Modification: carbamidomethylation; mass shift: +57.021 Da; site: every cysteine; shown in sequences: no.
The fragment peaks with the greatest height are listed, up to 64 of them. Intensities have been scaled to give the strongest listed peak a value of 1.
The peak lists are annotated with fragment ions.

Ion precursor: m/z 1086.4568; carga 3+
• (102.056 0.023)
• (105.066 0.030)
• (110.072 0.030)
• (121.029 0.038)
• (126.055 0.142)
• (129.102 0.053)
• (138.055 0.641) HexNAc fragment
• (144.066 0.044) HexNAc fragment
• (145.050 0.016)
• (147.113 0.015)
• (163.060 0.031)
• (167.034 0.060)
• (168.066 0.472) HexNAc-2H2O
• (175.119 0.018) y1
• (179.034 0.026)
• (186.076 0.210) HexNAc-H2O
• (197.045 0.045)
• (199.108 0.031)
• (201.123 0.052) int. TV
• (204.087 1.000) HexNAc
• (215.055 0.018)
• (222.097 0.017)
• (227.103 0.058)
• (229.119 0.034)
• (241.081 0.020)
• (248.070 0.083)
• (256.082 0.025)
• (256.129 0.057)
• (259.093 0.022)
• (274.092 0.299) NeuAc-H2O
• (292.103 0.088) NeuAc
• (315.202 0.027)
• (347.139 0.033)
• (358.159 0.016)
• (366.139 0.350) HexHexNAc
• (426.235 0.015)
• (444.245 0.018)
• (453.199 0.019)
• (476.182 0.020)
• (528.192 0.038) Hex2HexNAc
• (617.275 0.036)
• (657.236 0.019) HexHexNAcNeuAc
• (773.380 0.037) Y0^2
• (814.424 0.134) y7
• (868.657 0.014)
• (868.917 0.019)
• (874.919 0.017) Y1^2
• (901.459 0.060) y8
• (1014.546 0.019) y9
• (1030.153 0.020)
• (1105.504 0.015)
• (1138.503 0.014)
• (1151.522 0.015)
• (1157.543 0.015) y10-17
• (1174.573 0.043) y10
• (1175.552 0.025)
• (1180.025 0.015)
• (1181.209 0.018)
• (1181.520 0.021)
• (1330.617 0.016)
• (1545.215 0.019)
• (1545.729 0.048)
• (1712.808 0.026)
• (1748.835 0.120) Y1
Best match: N[Glycan:HexNAc3Hex5NeuAc1]GTVCLSPPCTLAR via the M+1 peak
Confidence: fairly confident, 90%
Modifications: an N-glycan of composition HexNAc3Hex5NeuAc1 on N1
Molecular formula: C128H214N24O69S2
Monoisotopic mass: 3255.3416 Da
Bond coverage: 5 of 13
Source protein: CD48 antigen (CD48, P09326)
Position in protein: 206-219
Neutral mass: 3256.349 Da (M+1 peak)

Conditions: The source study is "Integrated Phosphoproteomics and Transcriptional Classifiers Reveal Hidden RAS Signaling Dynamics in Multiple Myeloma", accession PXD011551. Sample origin: Homo sapiens. Conditions of this sample: health: multiple myeloma; strain: MM.1S; extract: phosphopeptide enrichment (Fe3+-IMAC). Digestion was done with trypsin. MS instrument: Q Exactive Plus | fragmentation: HCD.